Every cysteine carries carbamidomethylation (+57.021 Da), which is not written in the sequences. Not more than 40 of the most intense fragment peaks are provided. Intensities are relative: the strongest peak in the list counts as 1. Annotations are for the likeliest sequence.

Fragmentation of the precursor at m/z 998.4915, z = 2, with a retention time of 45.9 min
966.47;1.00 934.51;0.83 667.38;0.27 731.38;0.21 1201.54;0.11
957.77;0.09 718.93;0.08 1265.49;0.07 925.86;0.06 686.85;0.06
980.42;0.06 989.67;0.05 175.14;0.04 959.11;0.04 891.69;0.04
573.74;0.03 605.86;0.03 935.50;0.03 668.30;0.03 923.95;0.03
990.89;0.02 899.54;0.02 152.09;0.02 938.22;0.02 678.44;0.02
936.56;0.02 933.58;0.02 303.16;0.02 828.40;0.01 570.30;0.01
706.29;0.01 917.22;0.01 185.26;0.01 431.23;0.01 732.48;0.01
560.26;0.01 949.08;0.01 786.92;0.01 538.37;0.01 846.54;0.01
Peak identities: {"175.14": "y1+", "303.16": "y2+", "731.38": "y6+", "605.86": "y10++", "718.93": "y12++", "1265.49": "b11+", "966.47": "a9+", "989.67": "parent-H2O++", "732.48": "y6+ isotope"}
Possible identities:
- LVM[+15.9949]AEPEAHRDPLAM[+15.9949]QR - high, 90%
Modified residues: oxidation on M3 and oxidation on M15 | Elemental formula: C83H138N26O27S2 | Calculated mass: 1994.9666 Da | Precursor mass error: +0.9 ppm | Share of listed intensity explained: 44% | Bonds covered: 5 of 16 | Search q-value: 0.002 | Measured neutral mass: 1994.968 Da | Order not shown by the fragments: L1-E5, P6-E7, A8-D11, P12-M15

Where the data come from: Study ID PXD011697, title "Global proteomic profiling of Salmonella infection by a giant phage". Species: Salmonella phage SPN3US. Experimental condition: material: cells; medium: M9CA medium with glucose. The proteins had been digested by trypsin. Instrument used: Orbitrap Fusion Lumos. Low-resolution MS/MS; allow 0.5 m/z on fragment masses.